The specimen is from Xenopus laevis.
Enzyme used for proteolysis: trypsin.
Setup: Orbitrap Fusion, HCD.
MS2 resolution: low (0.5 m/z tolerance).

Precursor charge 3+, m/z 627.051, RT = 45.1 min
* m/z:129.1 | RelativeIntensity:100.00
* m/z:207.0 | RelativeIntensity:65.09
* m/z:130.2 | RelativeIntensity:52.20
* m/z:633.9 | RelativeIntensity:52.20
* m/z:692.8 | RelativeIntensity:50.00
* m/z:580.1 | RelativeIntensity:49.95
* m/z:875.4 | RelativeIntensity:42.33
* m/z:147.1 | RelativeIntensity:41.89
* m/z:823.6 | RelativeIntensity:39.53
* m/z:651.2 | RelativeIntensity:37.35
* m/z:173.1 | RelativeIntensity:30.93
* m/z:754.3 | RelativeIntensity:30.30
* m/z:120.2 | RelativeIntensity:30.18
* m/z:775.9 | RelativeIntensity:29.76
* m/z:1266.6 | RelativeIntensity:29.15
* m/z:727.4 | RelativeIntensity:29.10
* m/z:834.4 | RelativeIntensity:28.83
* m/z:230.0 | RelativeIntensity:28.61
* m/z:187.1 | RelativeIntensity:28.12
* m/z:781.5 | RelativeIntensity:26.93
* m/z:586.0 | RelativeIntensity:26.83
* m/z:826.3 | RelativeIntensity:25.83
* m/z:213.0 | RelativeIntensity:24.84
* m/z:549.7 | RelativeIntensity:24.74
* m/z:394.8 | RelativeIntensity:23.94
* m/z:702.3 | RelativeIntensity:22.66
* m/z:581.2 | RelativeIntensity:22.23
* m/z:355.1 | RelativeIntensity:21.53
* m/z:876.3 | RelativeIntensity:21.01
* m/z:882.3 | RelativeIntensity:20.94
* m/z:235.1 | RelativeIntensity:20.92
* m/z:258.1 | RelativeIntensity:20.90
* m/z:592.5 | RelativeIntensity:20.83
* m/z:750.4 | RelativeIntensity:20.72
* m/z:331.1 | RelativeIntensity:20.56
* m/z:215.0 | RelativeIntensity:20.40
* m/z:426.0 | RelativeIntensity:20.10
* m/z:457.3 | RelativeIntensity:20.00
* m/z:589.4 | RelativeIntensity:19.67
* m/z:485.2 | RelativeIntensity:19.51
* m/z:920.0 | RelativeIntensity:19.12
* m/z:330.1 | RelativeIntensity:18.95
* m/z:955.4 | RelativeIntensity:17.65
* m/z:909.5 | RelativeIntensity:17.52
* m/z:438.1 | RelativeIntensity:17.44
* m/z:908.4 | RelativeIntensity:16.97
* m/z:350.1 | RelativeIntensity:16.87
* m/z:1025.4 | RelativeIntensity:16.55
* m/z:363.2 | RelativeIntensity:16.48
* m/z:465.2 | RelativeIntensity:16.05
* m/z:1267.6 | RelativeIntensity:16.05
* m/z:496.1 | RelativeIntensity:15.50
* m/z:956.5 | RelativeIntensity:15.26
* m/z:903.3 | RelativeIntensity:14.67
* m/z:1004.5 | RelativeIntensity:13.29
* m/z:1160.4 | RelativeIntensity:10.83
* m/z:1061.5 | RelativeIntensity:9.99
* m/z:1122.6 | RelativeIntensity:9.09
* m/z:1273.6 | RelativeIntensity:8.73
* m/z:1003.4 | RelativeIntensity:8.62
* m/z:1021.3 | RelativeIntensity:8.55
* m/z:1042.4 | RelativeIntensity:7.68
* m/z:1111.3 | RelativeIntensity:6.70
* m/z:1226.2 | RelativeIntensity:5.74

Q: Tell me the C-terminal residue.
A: Lysine, K.

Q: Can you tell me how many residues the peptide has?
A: It contains 19 residues.

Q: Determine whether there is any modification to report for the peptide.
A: Modifications to report: none.

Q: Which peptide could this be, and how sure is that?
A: KTVGVQPAADGKGVIVVLK, confident

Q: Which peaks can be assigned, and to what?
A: 147.1 [y1 +K]; 727.4 [y7]; 549.7 [y11(2+)]; 1266.6 [y13 +PA]; 633.9 [y13(2+)]; 775.9 [y16(2+) +GVQ]; 230.0 [b2 +KT]; 485.2 [b5 +VGV]; 781.5 [b8 +QPA]; 129.1 [y1-18]; 213.0 [b2-17]; 834.4 [b9-18]; 702.3 [b15-18(2+)]; 457.3 [y9(2+) or a5]; 1267.6 [y13 iso1]

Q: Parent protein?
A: Large ribosomal subunit protein eL28 (rpl28.S, Q66KV6), residues 47 to 65.